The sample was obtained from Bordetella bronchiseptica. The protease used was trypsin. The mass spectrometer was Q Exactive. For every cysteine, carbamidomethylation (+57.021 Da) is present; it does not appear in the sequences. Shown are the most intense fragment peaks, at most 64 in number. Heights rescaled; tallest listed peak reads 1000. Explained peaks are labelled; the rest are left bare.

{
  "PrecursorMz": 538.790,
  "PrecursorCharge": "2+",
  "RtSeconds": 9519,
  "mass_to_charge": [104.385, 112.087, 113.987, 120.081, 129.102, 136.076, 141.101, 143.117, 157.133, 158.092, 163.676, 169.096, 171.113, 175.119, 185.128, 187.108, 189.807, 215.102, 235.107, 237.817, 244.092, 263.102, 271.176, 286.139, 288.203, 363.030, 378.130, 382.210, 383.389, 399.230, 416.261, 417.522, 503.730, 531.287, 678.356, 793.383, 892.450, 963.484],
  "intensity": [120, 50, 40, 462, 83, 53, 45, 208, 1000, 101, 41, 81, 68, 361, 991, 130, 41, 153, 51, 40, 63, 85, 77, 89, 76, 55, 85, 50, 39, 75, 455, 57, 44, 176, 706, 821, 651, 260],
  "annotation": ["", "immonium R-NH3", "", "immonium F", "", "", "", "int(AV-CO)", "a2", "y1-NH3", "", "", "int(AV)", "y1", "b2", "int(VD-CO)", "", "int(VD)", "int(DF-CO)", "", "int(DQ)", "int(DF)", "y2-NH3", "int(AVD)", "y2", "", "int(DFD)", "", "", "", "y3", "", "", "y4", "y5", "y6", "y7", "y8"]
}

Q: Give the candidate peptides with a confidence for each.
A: LAVDFDQLR
Confidence in the match: confident

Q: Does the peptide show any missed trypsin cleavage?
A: Missed cleavages: none.

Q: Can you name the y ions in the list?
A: y1, y2, y3, y4, y5, y6, y7 and y8.

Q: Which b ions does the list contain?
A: b2.